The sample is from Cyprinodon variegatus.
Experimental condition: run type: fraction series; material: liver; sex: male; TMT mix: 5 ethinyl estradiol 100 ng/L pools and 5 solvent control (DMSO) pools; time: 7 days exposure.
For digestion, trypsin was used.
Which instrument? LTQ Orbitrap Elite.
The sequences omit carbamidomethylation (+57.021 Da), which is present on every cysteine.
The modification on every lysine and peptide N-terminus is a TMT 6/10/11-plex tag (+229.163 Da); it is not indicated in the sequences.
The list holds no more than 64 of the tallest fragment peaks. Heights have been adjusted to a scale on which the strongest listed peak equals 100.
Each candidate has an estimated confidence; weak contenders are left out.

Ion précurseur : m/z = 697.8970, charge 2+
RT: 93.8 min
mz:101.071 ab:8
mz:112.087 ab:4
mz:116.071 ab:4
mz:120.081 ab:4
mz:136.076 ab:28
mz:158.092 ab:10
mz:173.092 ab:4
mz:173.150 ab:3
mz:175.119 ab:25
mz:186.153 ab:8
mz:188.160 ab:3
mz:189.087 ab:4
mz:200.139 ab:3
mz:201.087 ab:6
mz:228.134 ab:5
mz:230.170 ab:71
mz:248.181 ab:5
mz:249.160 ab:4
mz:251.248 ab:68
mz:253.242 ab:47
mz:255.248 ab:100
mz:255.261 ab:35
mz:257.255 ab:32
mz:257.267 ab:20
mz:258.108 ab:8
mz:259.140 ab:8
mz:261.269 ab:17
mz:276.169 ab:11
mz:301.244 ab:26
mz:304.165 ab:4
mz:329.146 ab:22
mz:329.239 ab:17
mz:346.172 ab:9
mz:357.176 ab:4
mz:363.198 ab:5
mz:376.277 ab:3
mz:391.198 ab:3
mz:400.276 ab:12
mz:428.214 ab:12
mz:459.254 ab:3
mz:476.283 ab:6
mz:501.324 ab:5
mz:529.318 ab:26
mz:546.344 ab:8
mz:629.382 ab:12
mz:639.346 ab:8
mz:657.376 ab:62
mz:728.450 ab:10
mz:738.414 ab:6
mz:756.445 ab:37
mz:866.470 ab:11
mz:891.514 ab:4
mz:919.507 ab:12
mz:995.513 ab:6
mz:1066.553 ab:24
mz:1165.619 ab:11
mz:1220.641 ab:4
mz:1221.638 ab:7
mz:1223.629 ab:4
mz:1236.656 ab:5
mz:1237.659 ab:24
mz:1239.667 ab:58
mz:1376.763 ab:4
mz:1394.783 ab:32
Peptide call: VAEQVYLSTR, probability 99%
Chemical formula: C59[13C]4H104N15[15N]O19
Calculated mass: 1393.7768 Da
Matched intensity: 51%
Bonds covered: 9 of 9
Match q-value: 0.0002
Stretches of unproven order: none
Labelled peaks: 175.119 [y1]; 276.169 [y2]; 363.198 [y3]; 476.283 [y4]; 639.346 [y5]; 738.414 [y6]; 866.470 [y7]; 995.513 [y8]; 1066.553 [y9]; 329.239 [b1]; 400.276 [b2]; 529.318 [b3]; 657.376 [b4]; 756.445 [b5]; 919.507 [b6]; 158.092 [y1-17]; 259.140 [y2-17]; 346.172 [y3-17]; 459.254 [y4-17]; 301.244 [a1]; 501.324 [a3]; 629.382 [a4]; 728.450 [a5]; 891.514 [a6]; 1394.783 [precursor]; 329.146 [internal-AEQ]; 357.176 [internal-EQV]; 391.198 [internal-QVY]; 428.214 [internal-AEQV]; 101.071 [Q immonium]; 112.087 [R-17 immonium]; 136.076 [Y immonium]; 230.170 [intact tag]